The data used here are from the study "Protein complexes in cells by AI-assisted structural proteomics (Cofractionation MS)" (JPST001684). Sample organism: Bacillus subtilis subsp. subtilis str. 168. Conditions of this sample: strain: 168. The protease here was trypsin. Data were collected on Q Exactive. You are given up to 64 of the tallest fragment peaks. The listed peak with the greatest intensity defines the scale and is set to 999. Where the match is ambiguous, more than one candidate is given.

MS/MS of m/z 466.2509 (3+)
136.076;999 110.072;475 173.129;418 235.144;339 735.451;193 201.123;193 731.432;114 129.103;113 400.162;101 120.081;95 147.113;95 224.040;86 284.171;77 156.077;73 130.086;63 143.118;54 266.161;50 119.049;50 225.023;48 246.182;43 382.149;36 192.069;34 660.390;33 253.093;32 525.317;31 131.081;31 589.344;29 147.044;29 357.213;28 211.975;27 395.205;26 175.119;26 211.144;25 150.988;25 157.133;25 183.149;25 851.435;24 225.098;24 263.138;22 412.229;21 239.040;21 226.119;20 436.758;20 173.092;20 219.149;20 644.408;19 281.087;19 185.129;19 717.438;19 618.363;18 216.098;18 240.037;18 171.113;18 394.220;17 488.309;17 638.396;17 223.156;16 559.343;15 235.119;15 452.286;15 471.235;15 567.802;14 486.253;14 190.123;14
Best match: YVFDHPLIQHK
Conf.: very high, 99%
Mods: none; Calculated monoisotopic mass: 1395.7299 Da; Explained intensity: 63%; Bond coverage: 8 of 10; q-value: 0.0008; Protein's organism: Bacillus subtilis; Termini: one end was not made by the enzyme; Order not shown by the fragments: Y1-V2, F3-D4
Identified fragments:
136.076;999 [imm(Y)] 110.072;475 [imm(H)] 173.129;418 [unknown] 235.144;339 [a2] 735.451;193 [y6] 201.123;193 [unknown] 731.432;114 [unknown] 129.103;113 [y1-H2O] 400.162;101 [int FDH] 120.081;95 [imm(F)] 147.113;95 [y1] 224.040;86 [unknown] 284.171;77 [y2] 156.077;73 [unknown] 130.086;63 [y1-NH3] 143.118;54 [unknown] 266.161;50 [y2-H2O] 119.049;50 [unknown] 225.023;48 [unknown] 246.182;43 [unknown] 382.149;36 [unknown] 192.069;34 [unknown] 660.390;33 [unknown] 253.093;32 [int DH] 525.317;31 [y4] 131.081;31 [unknown] 589.344;29 [int PLIQH] 147.044;29 [unknown] 357.213;28 [unknown] 211.975;27 [unknown] 395.205;26 [y3-NH3] 175.119;26 [unknown] 211.144;25 [int PL] 150.988;25 [unknown] 157.133;25 [unknown] 183.149;25 [int PL-CO] 851.435;24 [unknown] 225.098;24 [int DH-CO] 263.138;22 [b2] 412.229;21 [y3] 239.040;21 [unknown] 226.119;20 [unknown] 436.758;20 [y7²⁺] 173.092;20 [unknown] 219.149;20 [unknown] 644.408;19 [unknown] 281.087;19 [unknown] 185.129;19 [unknown] 717.438;19 [unknown] 618.363;18 [unknown] 216.098;18 [unknown] 240.037;18 [unknown] 171.113;18 [unknown] 394.220;17 [y3-H2O] 488.309;17 [unknown] 638.396;17 [y5] 223.156;16 [unknown] 559.343;15 [unknown] 235.119;15 [int HP] 452.286;15 [int PLIQ] 471.235;15 [unknown] 567.802;14 [y9²⁺] 486.253;14 [unknown] 190.123;14 [unknown]